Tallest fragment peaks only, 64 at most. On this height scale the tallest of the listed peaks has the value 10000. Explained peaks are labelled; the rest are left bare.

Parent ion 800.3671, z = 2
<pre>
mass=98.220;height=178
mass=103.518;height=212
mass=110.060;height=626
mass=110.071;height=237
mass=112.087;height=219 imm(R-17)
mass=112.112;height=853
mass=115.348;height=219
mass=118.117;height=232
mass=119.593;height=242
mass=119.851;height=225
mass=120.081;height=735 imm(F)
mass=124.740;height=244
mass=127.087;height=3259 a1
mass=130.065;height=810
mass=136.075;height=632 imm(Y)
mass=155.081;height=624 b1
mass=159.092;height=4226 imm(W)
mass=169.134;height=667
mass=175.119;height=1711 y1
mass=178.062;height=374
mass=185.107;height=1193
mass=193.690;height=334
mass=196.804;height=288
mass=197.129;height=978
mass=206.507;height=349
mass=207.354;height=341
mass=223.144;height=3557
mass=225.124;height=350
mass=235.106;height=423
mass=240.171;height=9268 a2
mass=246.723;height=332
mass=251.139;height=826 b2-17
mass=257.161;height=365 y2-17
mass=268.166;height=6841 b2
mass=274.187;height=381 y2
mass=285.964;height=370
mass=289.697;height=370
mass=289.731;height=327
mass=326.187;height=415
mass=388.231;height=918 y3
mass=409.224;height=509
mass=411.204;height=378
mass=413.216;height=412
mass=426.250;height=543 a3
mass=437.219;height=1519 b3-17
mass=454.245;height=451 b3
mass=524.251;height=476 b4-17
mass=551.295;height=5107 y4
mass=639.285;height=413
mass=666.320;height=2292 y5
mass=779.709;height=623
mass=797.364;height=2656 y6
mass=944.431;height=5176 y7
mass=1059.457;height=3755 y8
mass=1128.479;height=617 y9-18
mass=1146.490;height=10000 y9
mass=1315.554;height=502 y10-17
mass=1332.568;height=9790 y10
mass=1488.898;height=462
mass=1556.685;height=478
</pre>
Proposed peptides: {"(+26.02)-QLWSDFMDYNVR": "likely, 75%", "something else": "unlikely, 25%"}
Precursor neutral mass: 1598.720 Da

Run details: The material is from Prevotella intermedia ATCC 25611 = DSM 20706. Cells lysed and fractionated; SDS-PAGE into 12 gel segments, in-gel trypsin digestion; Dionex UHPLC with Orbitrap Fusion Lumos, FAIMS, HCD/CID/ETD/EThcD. Sample details: strain: ATCC 25611. Digestion was done with trypsin. Spectrometer: Orbitrap Fusion Lumos.